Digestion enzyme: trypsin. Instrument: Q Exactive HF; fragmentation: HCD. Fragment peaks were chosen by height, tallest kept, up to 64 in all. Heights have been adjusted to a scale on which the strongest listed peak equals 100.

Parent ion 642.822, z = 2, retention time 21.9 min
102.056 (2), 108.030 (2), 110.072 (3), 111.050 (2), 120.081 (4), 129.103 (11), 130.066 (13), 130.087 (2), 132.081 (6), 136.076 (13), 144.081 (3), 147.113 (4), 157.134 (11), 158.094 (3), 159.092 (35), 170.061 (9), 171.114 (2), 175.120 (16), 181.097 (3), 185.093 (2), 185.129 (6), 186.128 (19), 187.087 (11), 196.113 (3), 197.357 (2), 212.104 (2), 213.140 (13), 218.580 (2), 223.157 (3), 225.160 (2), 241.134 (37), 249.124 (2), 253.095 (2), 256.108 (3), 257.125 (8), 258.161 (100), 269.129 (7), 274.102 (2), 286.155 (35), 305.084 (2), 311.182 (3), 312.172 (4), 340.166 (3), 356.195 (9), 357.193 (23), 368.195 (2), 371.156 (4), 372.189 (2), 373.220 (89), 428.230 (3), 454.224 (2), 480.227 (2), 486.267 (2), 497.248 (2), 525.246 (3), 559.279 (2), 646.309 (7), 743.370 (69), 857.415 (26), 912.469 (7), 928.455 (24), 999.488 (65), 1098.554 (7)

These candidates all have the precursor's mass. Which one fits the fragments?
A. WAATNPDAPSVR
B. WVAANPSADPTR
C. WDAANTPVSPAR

B, that is, WVAANPSADPTR.

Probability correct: 99%
Annotation:
158.094 y1-NH3+
159.092 imm. W
171.114 internal-VA
175.120 y1+
185.093 internal-PS
212.104 internal-NP
257.125 internal-AAN
258.161 a2+
274.102 internal-SAD
286.155 b2+
356.195 y3-NH3+
357.193 b3+
371.156 internal-PSAD
372.189 y7++
373.220 y3+
428.230 b4+
525.246 b5-NH3+
559.279 y5+
743.370 y7+
857.415 y8+
928.455 y9+
999.488 y10+
1098.554 y11+